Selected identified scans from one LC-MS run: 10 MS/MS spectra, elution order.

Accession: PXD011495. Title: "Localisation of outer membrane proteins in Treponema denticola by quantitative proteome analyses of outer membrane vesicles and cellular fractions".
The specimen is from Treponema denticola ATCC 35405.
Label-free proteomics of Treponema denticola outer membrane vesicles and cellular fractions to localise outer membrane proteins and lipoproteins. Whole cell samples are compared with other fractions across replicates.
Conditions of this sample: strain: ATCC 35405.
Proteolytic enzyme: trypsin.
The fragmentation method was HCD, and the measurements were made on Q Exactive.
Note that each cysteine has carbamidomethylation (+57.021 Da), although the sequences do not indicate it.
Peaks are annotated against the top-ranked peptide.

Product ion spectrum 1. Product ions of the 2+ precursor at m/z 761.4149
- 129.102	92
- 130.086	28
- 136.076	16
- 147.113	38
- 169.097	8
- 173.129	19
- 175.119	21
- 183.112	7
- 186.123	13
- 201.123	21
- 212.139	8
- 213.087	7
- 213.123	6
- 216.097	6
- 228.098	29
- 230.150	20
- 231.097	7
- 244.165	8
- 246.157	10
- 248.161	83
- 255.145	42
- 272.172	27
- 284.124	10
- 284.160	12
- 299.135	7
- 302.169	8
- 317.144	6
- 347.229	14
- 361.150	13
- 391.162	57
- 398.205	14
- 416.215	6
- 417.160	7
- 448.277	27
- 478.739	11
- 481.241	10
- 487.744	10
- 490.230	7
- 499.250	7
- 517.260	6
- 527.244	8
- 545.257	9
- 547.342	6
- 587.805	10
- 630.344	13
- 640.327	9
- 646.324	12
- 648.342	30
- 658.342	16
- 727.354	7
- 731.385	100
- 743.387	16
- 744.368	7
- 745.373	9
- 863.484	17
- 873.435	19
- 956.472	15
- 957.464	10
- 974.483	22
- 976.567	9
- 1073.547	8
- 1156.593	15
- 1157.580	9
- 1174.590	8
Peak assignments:
y(1)-H2O	129.10
y(1)-NH3	130.09
y(1)	147.11
b(2)-NH3	169.10
int(IS-CO)	173.13
int(IS-H2O)	183.11
b(2)	186.12
int(IS)	201.12
int(TE-H2O)	213.09
int(SQ)	216.10
y(2)-H2O	230.15
int(TE)	231.10
y(2)	248.16
int(TVT-H2O)	284.16
int(SQT-H2O)	299.14
int(TVT)	302.17
int(SQT)	317.14
y(3)	347.23
b(4)-H2O	398.21
b(4)	416.22
int(GTEE)	417.16
y(4)	448.28
b(9)-H2O 2+	478.74
b(9) 2+	487.74
a(5)	517.26
b(5)-H2O	527.24
b(5)	545.26
y(5)	547.34
b(11) 2+	587.81
a(6)	630.34
b(6)-H2O	640.33
b(6)	658.34
b(7)	745.37
y(8)	863.48
b(8)	873.44
b(9)-H2O	956.47
b(9)	974.48
y(9)	976.57
b(10)	1073.55
b(11)-H2O	1156.59
b(11)-NH3	1157.58
b(11)	1174.59
Proposed peptide: KGTEEISQTVTVTK with an M+1 precursor
Match confidence: confident, 99%
PTMs: none
Calculated mass: 1519.8094 Da

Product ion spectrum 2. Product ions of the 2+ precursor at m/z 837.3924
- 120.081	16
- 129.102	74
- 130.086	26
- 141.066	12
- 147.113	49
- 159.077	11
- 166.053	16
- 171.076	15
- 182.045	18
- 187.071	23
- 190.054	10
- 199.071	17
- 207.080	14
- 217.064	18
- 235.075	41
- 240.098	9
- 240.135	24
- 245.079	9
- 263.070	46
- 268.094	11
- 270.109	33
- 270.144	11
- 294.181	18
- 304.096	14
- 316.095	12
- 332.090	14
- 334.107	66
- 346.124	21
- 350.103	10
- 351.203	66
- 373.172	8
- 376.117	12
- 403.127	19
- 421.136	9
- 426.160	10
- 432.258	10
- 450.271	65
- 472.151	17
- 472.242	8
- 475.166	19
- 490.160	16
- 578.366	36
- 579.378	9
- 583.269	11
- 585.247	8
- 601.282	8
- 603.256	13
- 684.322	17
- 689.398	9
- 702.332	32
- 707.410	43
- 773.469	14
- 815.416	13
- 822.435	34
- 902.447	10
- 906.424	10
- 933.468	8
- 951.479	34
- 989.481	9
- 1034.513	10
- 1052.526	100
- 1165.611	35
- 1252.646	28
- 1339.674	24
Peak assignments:
F immonium	120.08
y(1)-H2O	129.10
y(1)-NH3	130.09
y(1)	147.11
a(2)	159.08
b(2)	187.07
int(M[Oxidation]S-CO)	207.08
int(M[Oxidation]S-H2O)	217.06
int(M[Oxidation]S)	235.08
int(ED)	245.08
int(DM[Oxidation])	263.07
b(3)-CH4SO	270.11
y(2)	294.18
b(3)-H2O	316.10
int(DM[Oxidation]S-H2O)	332.09
b(3)	334.11
int(TED)	346.12
int(DM[Oxidation]S)	350.10
y(3)	351.20
int(DEK)	373.17
b(4)-H2O	403.13
b(4)	421.14
y(4)-H2O	432.26
y(4)	450.27
int(DEKV)	472.24
int(TEDE)	475.17
b(5)-H2O	490.16
y(5)	578.37
y(6)-H2O	689.40
y(6)	707.41
y(7)	822.44
y(8)-H2O	933.47
y(8)	951.48
y(9)-H2O	1034.51
y(9)	1052.53
y(10)	1165.61
y(11)	1252.65
y(12)	1339.67
Proposed peptide: ADM[Oxidation]SSLTEDEKVGFK with an M+1 precursor
Match confidence: confident, 99%
PTMs: oxidation on M3
Calculated mass: 1671.7662 Da

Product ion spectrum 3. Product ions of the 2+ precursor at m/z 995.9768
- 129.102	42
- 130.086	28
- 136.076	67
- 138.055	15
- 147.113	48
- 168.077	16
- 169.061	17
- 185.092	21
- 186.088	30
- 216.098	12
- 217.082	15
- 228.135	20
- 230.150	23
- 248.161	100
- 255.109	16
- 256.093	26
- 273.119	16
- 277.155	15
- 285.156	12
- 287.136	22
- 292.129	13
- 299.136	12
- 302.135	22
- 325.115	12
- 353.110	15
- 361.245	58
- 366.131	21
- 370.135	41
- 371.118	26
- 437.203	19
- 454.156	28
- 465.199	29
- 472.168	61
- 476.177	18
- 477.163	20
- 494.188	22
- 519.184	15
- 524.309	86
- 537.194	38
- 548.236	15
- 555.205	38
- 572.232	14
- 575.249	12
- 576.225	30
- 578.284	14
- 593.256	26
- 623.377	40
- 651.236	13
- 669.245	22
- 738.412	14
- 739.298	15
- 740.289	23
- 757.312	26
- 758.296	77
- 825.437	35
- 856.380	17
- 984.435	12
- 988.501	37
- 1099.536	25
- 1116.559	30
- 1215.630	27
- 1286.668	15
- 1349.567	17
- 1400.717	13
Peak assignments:
y(1)-H2O	129.10
y(1)-NH3	130.09
Y immonium	136.08
y(1)	147.11
b(2)-H2O	168.08
b(2)-NH3	169.06
b(2)	186.09
int(TN)	216.10
int(DT)	217.08
int(VQ)	228.14
y(2)-H2O	230.15
y(2)	248.16
b(3)-H2O	255.11
b(3)-NH3	256.09
b(3)	273.12
int(YL)	277.16
int(NAV)	285.16
int(TNA)	287.14
int(QY)	292.13
int(SDV)	302.14
y(3)	361.25
int(YSD)	366.13
b(4)-H2O	370.14
b(4)-NH3	371.12
int(YSDV)	465.20
b(5)-NH3	472.17
int(QYSD)	494.19
y(4)	524.31
b(6)-H2O	572.23
y(5)	623.38
y(6)	738.41
b(8)-H2O	757.31
b(8)-NH3	758.30
y(7)	825.44
b(9)-H2O	856.38
b(10)-H2O	984.44
y(8)	988.50
y(9)-NH3	1099.54
y(9)	1116.56
y(10)	1215.63
y(11)	1286.67
b(13)-H2O	1349.57
y(12)	1400.72
Proposed peptide: QGSDTTNAVQYSDVYLTK with an M+1 precursor
Match confidence: confident, 99%
PTMs: none
Calculated mass: 1988.9327 Da

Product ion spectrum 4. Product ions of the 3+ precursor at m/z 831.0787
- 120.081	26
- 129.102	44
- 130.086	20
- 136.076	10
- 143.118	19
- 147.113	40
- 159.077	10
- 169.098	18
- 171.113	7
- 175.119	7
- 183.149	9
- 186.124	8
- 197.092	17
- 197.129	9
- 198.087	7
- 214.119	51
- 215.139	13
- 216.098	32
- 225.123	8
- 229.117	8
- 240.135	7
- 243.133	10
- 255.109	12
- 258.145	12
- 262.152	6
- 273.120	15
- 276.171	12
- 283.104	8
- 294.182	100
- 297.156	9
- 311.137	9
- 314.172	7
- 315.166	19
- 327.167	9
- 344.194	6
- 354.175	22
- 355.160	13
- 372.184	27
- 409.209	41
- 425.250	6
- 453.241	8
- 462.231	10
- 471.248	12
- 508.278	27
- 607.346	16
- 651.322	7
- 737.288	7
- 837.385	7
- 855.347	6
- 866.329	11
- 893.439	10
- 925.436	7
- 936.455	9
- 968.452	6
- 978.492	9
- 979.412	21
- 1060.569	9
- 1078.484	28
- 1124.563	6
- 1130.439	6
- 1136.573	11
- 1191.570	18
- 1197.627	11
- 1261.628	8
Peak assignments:
F immonium	120.08
y(1)-H2O	129.10
y(1)-NH3	130.09
int(GI-CO)	143.12
y(1)	147.11
int(TG)	159.08
int(GI)	171.11
a(2)	186.12
b(2)-NH3	197.09
int(NT-H2O)	198.09
b(2)	214.12
int(NT)	216.10
int(TGV-H2O)	240.14
int(NTG-H2O)	255.11
int(TGV)	258.15
int(NTG)	273.12
y(2)-H2O	276.17
y(2)	294.18
b(3)-H2O	297.16
int(VVD)	314.17
b(3)	315.17
a(4)	344.19
b(4)-H2O	354.18
b(4)-NH3	355.16
b(4)	372.18
y(3)	409.21
b(5)-H2O	453.24
y(4)	508.28
y(5)	607.35
y(16)-CH4SO 2+	893.44
y(16) 2+	925.44
y(8)-NH3	978.49
y(9)-CH4SO	1060.57
y(9)	1124.56
y(10)-CH4SO	1197.63
y(10)	1261.63
Proposed peptide: VNTGVGIGDTDSLHEQM[Oxidation]IVVDFK with an M+1 precursor
Match confidence: confident, 99%
PTMs: oxidation on M17
Calculated mass: 2489.2108 Da

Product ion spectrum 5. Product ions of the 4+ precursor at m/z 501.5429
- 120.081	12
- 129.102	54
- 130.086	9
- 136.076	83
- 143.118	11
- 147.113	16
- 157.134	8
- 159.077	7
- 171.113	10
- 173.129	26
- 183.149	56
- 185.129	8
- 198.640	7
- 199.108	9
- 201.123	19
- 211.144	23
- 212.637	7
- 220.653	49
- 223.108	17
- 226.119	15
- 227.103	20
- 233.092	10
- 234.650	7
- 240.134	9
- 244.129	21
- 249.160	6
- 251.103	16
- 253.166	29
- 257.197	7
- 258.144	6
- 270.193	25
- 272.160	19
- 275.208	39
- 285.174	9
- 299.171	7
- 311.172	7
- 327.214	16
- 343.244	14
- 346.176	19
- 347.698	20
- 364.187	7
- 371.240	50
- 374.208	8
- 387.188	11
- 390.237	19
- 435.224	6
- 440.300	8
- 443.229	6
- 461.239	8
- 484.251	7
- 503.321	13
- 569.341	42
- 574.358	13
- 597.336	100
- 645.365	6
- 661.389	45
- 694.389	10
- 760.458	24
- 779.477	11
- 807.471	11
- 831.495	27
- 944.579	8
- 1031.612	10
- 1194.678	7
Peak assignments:
y(1)-H2O	129.10
y(1)-NH3	130.09
Y immonium	136.08
int(AV-CO)	143.12
y(1)	147.11
int(LA-CO)	157.13
int(SA)	159.08
int(AV)	171.11
int(SL-CO)	173.13
int(PI-CO)	183.15
int(LA)	185.13
int(TP)	199.11
int(SL)	201.12
int(PI)	211.14
int(YS-CO)	223.11
int(PE)	227.10
int(YS-H2O)	233.09
b(4) 2+	234.65
int(AVS-H2O)	240.13
int(DK)	244.13
int(YS)	251.10
b(2)-NH3	253.17
y(2)-H2O	257.20
int(AVS)	258.14
b(2)	270.19
int(SLA)	272.16
y(2)	275.21
b(5) 2+	299.17
a(3)	343.24
int(IYS-H2O)	346.18
b(6) 2+	347.70
int(IYS)	364.19
b(3)	371.24
int(PIY)	374.21
int(SAID)	387.19
y(3)	390.24
int(YSLA)	435.22
int(PIYS)	461.24
int(RTPE)	484.25
y(4)	503.32
a(5)	569.34
y(5)	574.36
b(5)	597.34
int(PIYSLA)	645.37
y(6)	661.39
b(6)	694.39
y(7)	760.46
a(7)	779.48
b(7)	807.47
y(8)	831.50
y(9)	944.58
y(10)	1031.61
y(11)	1194.68
Proposed peptide: LRTPEPIYSLAVSAIDKK with an M+2 precursor
Match confidence: confident, 99%
PTMs: none
Calculated mass: 2000.1306 Da

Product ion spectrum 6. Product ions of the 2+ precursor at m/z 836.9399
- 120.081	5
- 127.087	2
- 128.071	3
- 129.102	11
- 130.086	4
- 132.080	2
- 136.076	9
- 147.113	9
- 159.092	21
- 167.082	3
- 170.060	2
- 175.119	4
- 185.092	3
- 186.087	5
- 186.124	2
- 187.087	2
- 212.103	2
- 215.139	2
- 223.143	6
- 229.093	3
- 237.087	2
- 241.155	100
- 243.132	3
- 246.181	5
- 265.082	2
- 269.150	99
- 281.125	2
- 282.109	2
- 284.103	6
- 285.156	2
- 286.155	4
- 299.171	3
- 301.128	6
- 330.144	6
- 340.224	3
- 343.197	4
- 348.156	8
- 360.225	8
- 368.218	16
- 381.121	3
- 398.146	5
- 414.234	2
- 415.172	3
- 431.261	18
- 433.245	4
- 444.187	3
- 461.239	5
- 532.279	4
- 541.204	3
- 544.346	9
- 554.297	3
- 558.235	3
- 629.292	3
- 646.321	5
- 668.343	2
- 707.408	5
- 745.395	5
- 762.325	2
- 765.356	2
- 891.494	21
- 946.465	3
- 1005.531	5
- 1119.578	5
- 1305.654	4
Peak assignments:
a(1)	128.07
y(1)-H2O	129.10
y(1)-NH3	130.09
Y immonium	136.08
y(1)	147.11
W immonium	159.09
int(PS-H2O)	167.08
int(PS)	185.09
int(AN)	186.09
int(NP)	212.10
int(NN)	229.09
a(2)	241.16
y(2)	246.18
b(2)	269.15
int(ANV)	285.16
int(VW)	286.16
int(IAN)	299.17
int(WN)	301.13
int(PSY-H2O)	330.14
a(3)	340.22
y(3)-NH3	343.20
int(PSY)	348.16
y(3)	360.23
b(3)	368.22
y(4)-NH3	414.23
int(WNN)	415.17
y(4)	431.26
int(PSYI)	461.24
int(PSYIA)	532.28
y(5)	544.35
b(4)	554.30
int(PSYIAN)	646.32
b(5)	668.34
y(6)	707.41
b(6)-NH3	765.36
y(8)	891.49
y(9)	1005.53
y(10)	1119.58
y(11)	1305.65
Proposed peptide: [Delta:H(2)C(2)]-ELVWNNPSYIANVK
Match confidence: fairly confident, 90%
PTMs: an acetaldehyde adduct on the N-terminus
Calculated mass: 1671.8621 Da

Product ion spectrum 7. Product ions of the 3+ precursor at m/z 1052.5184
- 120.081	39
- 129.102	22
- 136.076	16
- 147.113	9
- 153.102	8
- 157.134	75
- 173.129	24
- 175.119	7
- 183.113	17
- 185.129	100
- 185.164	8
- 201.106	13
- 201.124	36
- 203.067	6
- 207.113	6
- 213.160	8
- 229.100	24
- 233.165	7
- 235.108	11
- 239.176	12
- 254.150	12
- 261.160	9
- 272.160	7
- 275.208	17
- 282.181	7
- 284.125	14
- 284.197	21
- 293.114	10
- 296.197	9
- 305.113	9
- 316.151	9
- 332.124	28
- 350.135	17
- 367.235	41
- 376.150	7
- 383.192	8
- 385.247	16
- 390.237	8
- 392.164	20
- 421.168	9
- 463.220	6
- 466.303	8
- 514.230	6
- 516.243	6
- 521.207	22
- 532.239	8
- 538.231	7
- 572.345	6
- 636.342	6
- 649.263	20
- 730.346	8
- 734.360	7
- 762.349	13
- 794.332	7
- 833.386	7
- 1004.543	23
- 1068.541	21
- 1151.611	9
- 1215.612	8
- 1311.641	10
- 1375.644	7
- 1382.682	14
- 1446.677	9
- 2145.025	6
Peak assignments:
F immonium	120.08
y(1)-H2O	129.10
Y immonium	136.08
y(1)	147.11
a(2)	157.13
int(VT-CO)	173.13
int(VT-H2O)	183.11
b(2)	185.13
int(LV-CO)	185.16
int(PM-CO)	201.11
int(VT)	201.12
int(DS)	203.07
int(SF-CO)	207.11
int(LV)	213.16
int(PM)	229.10
int(FL-CO)	233.17
int(SF)	235.11
int(FL)	261.16
y(2)	275.21
b(3)	284.20
int(YE)	293.11
int(TVD)	316.15
int(DSF-H2O)	332.12
int(DSF)	350.14
b(4)-H2O	367.24
b(4)	385.25
y(3)	390.24
int(PMY)	392.16
int(DSFL)	463.22
b(5)-H2O	466.30
int(PMYE)	521.21
y(5)-CH4SO	572.35
y(5)	636.34
int(PMYEQ)	649.26
int(PMYEQL)	762.35
y(9)-CH4SO	1004.54
y(9)	1068.54
y(10)-CH4SO	1151.61
y(10)	1215.61
y(11)-CH4SO	1311.64
y(11)	1375.64
y(12)-CH4SO	1382.68
y(12)	1446.68
Proposed peptide: ALVTVDSFLPMYEQLACFPTSFM[Oxidation]VDKK with an M+2 precursor
Match confidence: fairly confident, 90%
PTMs: oxidation on M23
Calculated mass: 3152.5273 Da

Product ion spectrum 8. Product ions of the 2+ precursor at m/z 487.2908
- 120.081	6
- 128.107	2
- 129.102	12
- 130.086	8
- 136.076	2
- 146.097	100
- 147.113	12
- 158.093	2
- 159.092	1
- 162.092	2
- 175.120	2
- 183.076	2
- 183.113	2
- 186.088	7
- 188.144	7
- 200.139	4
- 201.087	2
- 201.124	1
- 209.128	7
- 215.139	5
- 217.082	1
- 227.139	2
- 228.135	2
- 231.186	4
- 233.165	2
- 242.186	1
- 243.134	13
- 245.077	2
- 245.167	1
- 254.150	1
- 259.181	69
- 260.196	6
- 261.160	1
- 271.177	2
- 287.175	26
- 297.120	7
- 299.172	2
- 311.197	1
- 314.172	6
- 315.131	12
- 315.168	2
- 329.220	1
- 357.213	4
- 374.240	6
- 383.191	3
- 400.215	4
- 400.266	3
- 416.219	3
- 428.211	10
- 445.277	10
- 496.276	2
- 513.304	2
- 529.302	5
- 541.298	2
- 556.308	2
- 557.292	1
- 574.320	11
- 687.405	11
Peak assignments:
F immonium	120.08
y(1)-H2O	129.10
y(1)-NH3	130.09
y(1)	147.11
int(AN-CO)	158.09
int(EA-H2O)	183.08
int(AN)	186.09
int(NI-CO)	200.14
int(EA)	201.09
int(IE-CO)	215.14
int(NI)	228.14
int(FI-CO)	233.17
y(2)-H2O	242.19
int(IE)	243.13
a(2)	259.18
y(2)	260.20
int(FI)	261.16
b(2)	287.18
int(EAN-H2O)	297.12
int(ANI)	299.17
int(IEA)	314.17
int(EAN)	315.13
y(3)-NH3	357.21
y(3)	374.24
int(IEAN)	428.21
y(4)	445.28
b(4)	529.30
y(5)-H2O	556.31
y(5)-NH3	557.29
y(5)	574.32
y(6)	687.41
Proposed peptide: [Delta:H(2)C(2)]-IFIEANIK
Match confidence: fairly confident, 90%
PTMs: an acetaldehyde adduct on the N-terminus
Calculated mass: 972.5644 Da

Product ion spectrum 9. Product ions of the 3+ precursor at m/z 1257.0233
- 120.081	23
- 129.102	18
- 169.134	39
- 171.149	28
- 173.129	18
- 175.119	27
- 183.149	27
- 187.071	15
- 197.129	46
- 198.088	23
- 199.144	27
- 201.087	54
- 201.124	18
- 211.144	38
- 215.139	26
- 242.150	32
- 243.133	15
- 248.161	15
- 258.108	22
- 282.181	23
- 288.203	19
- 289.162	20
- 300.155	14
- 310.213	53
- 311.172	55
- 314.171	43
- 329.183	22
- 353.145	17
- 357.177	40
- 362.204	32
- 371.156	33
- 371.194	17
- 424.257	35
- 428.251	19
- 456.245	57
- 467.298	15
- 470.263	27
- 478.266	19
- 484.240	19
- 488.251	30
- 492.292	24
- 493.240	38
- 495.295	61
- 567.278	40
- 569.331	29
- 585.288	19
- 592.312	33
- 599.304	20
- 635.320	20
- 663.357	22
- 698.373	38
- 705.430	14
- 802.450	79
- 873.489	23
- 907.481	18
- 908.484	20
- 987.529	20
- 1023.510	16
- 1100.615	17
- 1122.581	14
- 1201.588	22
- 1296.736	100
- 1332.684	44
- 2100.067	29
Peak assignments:
F immonium	120.08
y(1)-H2O	129.10
a(2)	171.15
b(2)	199.14
int(GAI)	242.15
y(2)	248.16
int(EGA)	258.11
int(API)	282.18
int(IPV)	310.21
int(IQS-H2O)	311.17
int(AIE)	314.17
int(IQS)	329.18
int(VEGA)	357.18
y(3)	362.20
int(PGSE)	371.16
int(EGAI)	371.19
int(PVLN)	424.26
a(5)	428.25
b(5)	456.25
int(PGSEI)	484.24
int(PFDK)	488.25
y(4)	493.24
int(PVLNA)	495.30
b(6)	569.33
int(PGSEIT)	585.29
y(5)	592.31
int(PFDKF)	635.32
b(7)	698.37
y(7)	802.45
y(8)	873.49
y(9)	987.53
y(10)	1100.62
y(12)	1296.74
b(12)	1332.68
Proposed peptide: VVEGAIEPFDKFPGSEITIIQSIPVLNAPIVMNTK with an M+2 precursor
Match confidence: fairly confident, 90%
PTMs: none
Calculated mass: 3766.0267 Da

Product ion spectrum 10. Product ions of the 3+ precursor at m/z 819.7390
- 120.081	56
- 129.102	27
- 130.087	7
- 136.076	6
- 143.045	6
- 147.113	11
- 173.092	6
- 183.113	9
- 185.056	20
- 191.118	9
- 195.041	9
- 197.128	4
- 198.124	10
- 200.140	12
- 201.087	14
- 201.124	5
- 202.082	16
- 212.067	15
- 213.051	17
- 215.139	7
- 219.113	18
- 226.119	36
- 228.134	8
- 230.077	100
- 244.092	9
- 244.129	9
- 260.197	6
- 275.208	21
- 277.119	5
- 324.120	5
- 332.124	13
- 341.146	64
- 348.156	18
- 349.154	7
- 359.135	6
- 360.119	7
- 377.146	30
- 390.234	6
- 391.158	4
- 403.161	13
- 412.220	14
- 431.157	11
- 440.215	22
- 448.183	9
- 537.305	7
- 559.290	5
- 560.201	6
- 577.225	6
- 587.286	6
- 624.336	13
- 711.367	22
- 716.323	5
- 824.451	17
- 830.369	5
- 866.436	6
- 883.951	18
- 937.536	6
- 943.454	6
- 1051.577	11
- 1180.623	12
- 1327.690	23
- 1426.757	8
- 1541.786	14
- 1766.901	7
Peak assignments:
F immonium	120.08
y(1)-H2O	129.10
y(1)-NH3	130.09
y(1)	147.11
int(AE-CO)	173.09
int(LS-H2O)	183.11
int(FA-CO)	191.12
int(PQ-CO)	198.12
int(NL-CO)	200.14
int(AE)	201.09
int(LS)	201.12
a(2)	202.08
b(2)-H2O	212.07
b(2)-NH3	213.05
int(FA)	219.11
int(PQ)	226.12
int(NL)	228.13
b(2)	230.08
int(QD)	244.09
int(DK)	244.13
y(2)	275.21
int(FE)	277.12
int(PQD)	341.15
int(FAE)	348.16
a(3)	349.15
b(3)-H2O	359.14
b(3)-NH3	360.12
b(3)	377.15
y(3)	390.23
b(4)-NH3	431.16
int(PQDV)	440.22
b(4)	448.18
y(4)	537.31
b(5)-NH3	560.20
b(5)	577.23
int(PQDVF)	587.29
y(5)	624.34
y(6)	711.37
int(PQDVFE)	716.32
y(7)	824.45
y(15) 2+	883.95
y(8)	937.54
y(9)	1051.58
y(10)	1180.62
y(11)	1327.69
y(12)	1426.76
y(13)	1541.79
y(15)	1766.90
Proposed peptide: DNFAEIPQDVFENLLSSFDKK with an M+1 precursor
Match confidence: confident, 99%
PTMs: none
Calculated mass: 2455.1907 Da